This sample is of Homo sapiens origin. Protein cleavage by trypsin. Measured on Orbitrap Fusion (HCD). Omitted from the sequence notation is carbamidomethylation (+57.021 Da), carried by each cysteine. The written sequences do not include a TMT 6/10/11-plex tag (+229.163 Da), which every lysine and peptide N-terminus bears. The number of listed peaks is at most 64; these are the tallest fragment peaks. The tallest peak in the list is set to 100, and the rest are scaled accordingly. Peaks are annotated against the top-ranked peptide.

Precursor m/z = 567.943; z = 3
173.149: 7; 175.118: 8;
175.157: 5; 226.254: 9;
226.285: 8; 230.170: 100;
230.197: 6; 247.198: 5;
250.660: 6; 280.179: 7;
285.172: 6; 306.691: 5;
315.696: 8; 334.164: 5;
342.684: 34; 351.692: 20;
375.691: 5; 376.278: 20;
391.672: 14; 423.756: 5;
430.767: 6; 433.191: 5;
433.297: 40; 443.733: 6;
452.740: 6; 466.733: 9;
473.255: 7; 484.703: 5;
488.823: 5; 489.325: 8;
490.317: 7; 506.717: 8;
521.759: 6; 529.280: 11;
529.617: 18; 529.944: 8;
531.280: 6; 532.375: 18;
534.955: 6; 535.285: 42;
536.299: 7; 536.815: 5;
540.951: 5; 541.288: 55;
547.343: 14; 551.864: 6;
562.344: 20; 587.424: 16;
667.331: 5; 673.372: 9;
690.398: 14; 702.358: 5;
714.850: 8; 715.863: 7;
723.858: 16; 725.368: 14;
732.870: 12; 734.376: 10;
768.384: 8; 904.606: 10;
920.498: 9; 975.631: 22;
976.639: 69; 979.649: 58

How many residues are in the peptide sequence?
10 residues.

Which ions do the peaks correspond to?
376.278: y1
433.297: y2
562.344: y3
690.398: y4
920.498: y6
250.660: b2++
334.164: b3++
391.672: b4++
506.717: b6++
673.372: y4-NH3
285.172: b3-H3PO4++
342.684: b4-H3PO4++
433.191: b5-H2O++
521.759: b7-H3PO4++
535.285: p-H3PO4+++
230.170: tag ion

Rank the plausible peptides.
NRS(ph)DTEQEGK
Match confidence: 0.98
Close rivals: nothing close